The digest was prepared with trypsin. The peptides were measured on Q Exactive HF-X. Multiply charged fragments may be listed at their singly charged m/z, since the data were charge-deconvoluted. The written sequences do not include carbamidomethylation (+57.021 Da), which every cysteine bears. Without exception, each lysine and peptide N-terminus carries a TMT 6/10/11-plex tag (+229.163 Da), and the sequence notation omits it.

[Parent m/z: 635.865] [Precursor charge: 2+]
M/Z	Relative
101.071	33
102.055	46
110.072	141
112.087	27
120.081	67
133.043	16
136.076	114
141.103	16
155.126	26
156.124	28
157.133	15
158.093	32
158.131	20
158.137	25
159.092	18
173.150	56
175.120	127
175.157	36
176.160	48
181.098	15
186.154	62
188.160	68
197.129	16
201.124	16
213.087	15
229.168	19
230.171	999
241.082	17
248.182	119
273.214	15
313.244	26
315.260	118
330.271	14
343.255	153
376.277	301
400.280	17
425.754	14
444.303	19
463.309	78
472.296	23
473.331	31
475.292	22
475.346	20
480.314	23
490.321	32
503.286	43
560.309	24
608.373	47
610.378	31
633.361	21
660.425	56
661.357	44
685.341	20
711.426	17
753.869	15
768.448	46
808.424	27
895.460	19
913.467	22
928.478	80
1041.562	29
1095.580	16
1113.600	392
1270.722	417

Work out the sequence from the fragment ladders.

Neutral mass 1269.715 Da (precursor m/z 635.865, 2+).

Starting from water plus a proton (19.018), the y series reads from the C-terminus:
y1 376.277: +357.259 = K(+229.16)
y2 463.309: +87.032 = S
y3 610.378: +147.069 = F
y4 711.426: +101.048 = T
y5 768.448: +57.022 = G
y6 928.478: +160.030 = C(+57.02)
From the end of the y ladder to the whole peptide (MH+): 342.24 = L/I with the terminal +229.16

Start at 1.007 (a proton) and follow the b series from the N-terminus:
b1 343.255: +342.248 = L/I with the terminal +229.16
b2 503.286: +160.031 = C(+57.02)
b3 560.309: +57.023 = G
b4 661.357: +101.048 = T
b5 808.424: +147.067 = F
b6 895.460: +87.036 = S
MH+ minus water minus the last b ion: 357.25 = K(+229.16)

The matched peptide is LCGTFSK, calculated mass 1269.716 Da. The steps do not tell L from I, so the letters chosen there are not shown by the ladders.

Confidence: 0.99
Matched peaks: Imm-F (120.081), Imm-C(cam) (133.043), cleaved tag (230.171), a1 (315.260), b1 (343.255), y1 (376.277), y2 (463.309), a2 (475.292), b2 (503.286), b3 (560.309), y3 (610.378), a4 (633.361), b4 (661.357), y4 (711.426), y5 (768.448), b5 (808.424), b6 (895.460), y6 (928.478), p (1270.722)